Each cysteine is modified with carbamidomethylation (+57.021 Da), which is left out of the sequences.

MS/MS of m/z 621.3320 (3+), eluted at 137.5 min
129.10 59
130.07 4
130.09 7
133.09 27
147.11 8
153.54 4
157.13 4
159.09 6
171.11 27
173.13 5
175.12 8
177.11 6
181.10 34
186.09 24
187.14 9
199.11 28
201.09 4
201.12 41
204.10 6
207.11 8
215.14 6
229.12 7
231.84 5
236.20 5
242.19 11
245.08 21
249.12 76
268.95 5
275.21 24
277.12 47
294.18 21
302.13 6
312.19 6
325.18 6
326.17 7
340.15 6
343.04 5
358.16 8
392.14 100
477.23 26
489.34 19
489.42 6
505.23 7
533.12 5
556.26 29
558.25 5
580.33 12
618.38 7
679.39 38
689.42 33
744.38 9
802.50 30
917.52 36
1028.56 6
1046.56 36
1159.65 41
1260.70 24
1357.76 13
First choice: FEDIPTLEDLAETLKK, 99%
PTMs: none; Elemental formula: C84H136N18O29; Monoisotopic mass: 1860.9721 Da; Intensity explained: 86%; Protein: Gamma-interferon-inducible protein 16 (IFI16, Q16666); Neutral mass: 1860.974 Da
Fragment annotation: 129.10 y1-H2O, 130.09 y1-NH3, 147.11 y1, 171.11 internal-PT-CO, 181.10 internal-PT-H2O, 187.14 internal-TL-CO, 199.11 internal-PT, 201.09 internal-AE, 201.12 internal-DI-CO, 215.14 internal-TL, 229.12 internal-DI, 242.19 internal-LK, 245.08 internal-ED, 249.12 a2, 275.21 y2, 277.12 b2, 294.18 internal-IPT-H2O, 302.13 internal-AET, 312.19 internal-IPT, 326.17 internal-DIP, 340.15 internal-EDI-H2O, 358.16 internal-EDI, 392.14 b3, 477.23 a4, 489.34 y4, 505.23 b4, 556.26 internal-PTLED, 580.33 y10^2, 618.38 y5, 679.39 y12^2, 689.42 y6, 802.50 y7, 917.52 y8, 1028.56 y9-H2O, 1046.56 y9, 1159.65 y10, 1260.70 y11, 1357.76 y12

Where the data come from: Sample species: Homo sapiens. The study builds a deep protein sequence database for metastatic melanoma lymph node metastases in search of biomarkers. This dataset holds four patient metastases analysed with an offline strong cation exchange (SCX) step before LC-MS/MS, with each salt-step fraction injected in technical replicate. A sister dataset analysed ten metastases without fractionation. The sample: material: lymph node metastasis tissue; clinical group: metastatic melanoma; extract: tryptic peptides, SCX fractionated; method: nano-LC C18, Q Exactive top10 DDA; fraction: SCX fraction 100 mM KCl. Precursors were fragmented using HCD.